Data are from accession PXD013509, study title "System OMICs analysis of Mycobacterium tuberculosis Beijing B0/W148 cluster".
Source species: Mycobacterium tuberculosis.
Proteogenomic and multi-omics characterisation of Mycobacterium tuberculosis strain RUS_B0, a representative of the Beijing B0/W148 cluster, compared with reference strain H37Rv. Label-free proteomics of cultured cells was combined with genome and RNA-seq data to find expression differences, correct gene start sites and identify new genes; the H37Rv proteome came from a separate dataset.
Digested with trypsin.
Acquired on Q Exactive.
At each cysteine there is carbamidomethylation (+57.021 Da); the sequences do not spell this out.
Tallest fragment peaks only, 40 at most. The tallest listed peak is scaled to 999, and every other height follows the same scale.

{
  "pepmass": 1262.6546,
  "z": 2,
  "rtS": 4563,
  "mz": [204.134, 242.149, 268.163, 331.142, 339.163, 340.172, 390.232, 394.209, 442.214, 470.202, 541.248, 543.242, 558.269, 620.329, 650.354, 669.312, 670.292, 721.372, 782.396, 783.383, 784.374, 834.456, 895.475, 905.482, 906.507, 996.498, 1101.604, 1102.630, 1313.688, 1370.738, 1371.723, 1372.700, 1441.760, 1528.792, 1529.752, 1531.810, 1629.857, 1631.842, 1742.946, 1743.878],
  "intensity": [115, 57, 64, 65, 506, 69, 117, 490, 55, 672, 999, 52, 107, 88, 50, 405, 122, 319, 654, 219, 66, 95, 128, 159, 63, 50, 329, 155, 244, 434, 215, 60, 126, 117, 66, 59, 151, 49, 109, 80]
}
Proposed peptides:
1) (pyro)-QLNMAQIITSAGPDPVAITTESVGK - 0.99
Modifications: cyclisation to pyroglutamate on the N-terminus; Theoretical neutral mass: 2523.2891 Da; Error: +2.2 ppm; Cleavages seen: 17 of 24; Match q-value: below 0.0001; Protein match: Phosphate-binding protein PstS 2 (pstS2, P9WGT9); Observed mass: 2523.295 Da; Order taken from the database: Q1-N3, P13-D14, P15-V16, T20-E21, S22-V23, G24-K25
Labelled peaks: 541.25 is b5, 470.20 is b4, 782.40 is b7, 339.16 is b3, 1370.74 is y14, 669.31 is b6, 1101.60 is y11, 721.37 is y7, 1313.69 is y13, 905.48 is y9, 1629.86 is y17, 895.48 is b8, 1441.76 is y15, 390.23 is y4, 1528.79 is y16, 204.13 is y2, 1742.95 is y18, 834.46 is y8, 620.33 is y6, 242.15 is int(QI), 442.21 is a4